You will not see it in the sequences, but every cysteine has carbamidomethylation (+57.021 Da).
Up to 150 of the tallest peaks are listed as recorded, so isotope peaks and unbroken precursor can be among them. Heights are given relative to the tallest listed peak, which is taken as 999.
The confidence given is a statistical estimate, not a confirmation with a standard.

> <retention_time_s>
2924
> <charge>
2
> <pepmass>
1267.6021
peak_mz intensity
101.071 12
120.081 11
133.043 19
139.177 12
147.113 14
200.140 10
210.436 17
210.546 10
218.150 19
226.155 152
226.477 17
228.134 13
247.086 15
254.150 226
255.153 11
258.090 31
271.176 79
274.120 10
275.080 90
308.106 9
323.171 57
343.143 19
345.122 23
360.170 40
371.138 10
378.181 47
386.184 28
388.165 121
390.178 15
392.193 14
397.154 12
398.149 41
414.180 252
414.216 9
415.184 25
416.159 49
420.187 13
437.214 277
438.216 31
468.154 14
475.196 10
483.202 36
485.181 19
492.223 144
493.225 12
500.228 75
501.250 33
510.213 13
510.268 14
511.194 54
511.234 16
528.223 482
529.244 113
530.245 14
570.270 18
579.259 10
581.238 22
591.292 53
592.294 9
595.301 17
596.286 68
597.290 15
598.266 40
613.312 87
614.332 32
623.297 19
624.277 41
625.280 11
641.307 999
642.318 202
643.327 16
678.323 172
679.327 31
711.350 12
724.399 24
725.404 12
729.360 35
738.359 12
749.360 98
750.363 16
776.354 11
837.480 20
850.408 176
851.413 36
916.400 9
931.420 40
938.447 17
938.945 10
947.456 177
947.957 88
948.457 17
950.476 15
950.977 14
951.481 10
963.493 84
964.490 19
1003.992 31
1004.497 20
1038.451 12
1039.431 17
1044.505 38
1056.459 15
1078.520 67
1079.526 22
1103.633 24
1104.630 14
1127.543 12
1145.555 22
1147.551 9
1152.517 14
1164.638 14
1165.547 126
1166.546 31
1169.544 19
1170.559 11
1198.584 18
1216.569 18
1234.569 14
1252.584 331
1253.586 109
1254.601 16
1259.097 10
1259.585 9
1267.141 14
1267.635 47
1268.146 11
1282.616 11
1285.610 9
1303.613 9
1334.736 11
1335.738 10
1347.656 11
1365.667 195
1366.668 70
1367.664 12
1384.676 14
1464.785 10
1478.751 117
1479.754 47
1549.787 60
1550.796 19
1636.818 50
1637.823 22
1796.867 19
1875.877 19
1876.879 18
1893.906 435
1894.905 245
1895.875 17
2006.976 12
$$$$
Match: [Delta:H(2)C(2)]-NLCNIPCSALLSSDITASVNCAK (prob. 0.65); or other (prob. 0.35)
Observed mass: 2533.190 Da
Identified fragments: y1 +K 147.113; y2 +A 218.150; y3 +C 378.181; y4 +N 492.223; y5 +V 591.292; y6 +S 678.323; y7 +A 749.360; y8 +T 850.408; y9 +I 963.493; y10 +D 1078.520; y11 +S 1165.547; y12 +S 1252.584; y13 +L 1365.667; y14 +L 1478.751; y15 +A 1549.787; y16 +S 1636.818; y18 +PC 1893.906; y18^2 947.456; y19 +I 2006.976; y19^2 1003.992; b2 +[Delta:H(2)C(2)]-NL 254.150; b3 +C 414.180; b4 +N 528.223; b5 +I 641.307; b6 +P 738.359; b9 +CSA 1056.459; b10 +L 1169.544; b11 +L 1282.616; y2-H2O 200.140; y3-H2O 360.170; y4-NH3 475.196; y11-H2O 1147.551; y12-H2O 1234.569; y13-H2O 1347.656; y18-H2O 1875.877; y18-H2O^2 938.447; b3-NH3 397.154; b4-H2O 510.213; b4-NH3 511.194; b5-H2O 623.297; b5-NH3 624.277; b9-H2O 1038.451; b9-NH3 1039.431; b10-NH3 1152.517; a2 226.155; a3 386.184; a4 500.228; a5 613.312; int. NI 228.134; int. CN-CO 247.086; int. PC 258.090; int. LC 274.120; int. CN 275.080; int. PCS 345.122; int. LCN 388.165; int. PCSA 416.159; int. LCNI 501.250; int. PCSAL 529.244; imm. C(cam) 133.043; b2 iso1 255.153; b3 iso1 415.184; y4 iso1 493.225; int. PCSAL iso1 530.245; y5 iso1 592.294; b5-NH3 iso1 625.280; y6 iso1 679.327; y7 iso1 750.363; y8 iso1 851.413; y18-H2O^2 iso1 938.945; y18^2 iso1 947.957; y18^2 iso2 948.457; y9 iso1 964.490; y19^2 iso1 1004.497; y10 iso1 1079.526; y11 iso1 1166.546; y12 iso1 1253.586; y13 iso1 1366.668; y13 iso2 1367.664; y14 iso1 1479.754; y15 iso1 1550.796; y16 iso1 1637.823; y18-H2O iso1 1876.879; y18 iso1 1894.905

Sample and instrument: Protease for the digest: trypsin. The peptide ions were fragmented by HCD; the mass spectrometer was Orbitrap Exploris 480.